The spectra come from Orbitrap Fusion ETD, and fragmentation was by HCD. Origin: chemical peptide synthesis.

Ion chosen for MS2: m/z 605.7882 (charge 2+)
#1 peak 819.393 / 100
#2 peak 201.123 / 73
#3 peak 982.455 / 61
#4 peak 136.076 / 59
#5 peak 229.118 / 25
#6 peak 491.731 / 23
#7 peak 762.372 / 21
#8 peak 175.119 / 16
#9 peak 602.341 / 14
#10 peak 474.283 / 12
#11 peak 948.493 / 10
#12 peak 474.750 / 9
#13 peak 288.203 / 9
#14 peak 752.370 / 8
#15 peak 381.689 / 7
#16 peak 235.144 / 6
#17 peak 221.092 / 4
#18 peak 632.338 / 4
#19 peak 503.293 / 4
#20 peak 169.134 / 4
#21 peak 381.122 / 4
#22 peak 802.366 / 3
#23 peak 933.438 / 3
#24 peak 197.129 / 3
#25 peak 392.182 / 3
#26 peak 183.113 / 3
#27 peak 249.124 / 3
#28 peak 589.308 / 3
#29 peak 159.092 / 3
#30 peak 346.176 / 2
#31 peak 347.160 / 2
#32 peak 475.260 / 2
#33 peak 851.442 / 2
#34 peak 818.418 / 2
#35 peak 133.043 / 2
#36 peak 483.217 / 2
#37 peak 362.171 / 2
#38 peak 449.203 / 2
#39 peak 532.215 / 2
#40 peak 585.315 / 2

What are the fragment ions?
  175.12 y1 +R
  288.20 y2 +L
  474.28 y3 +W
  602.34 y4 +Q
  762.37 y5 +C(cam)
  381.69 y5 2+
  819.39 y6 +G
  982.46 y7 +Y
  491.73 y7 2+
  229.12 b2 +DL
  392.18 b3 +Y
  449.20 b4 +G
  585.32 y4-NH3
  802.37 y6-NH3
  483.22 y7-NH3 2+
  201.12 a2
  221.09 internal-YG
  381.12 internal-YGC(cam)
  133.04 Imm-C(cam)
  136.08 Imm-Y
  159.09 Imm-W

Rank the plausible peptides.
#1 DLYGC(cam)QWLR | 0.99
Probable second peptide in the scan: EFDWESQLR, 2+, precursor 605.28. Ions: y4 503.29, y5 632.34, y6 818.42, y7 933.44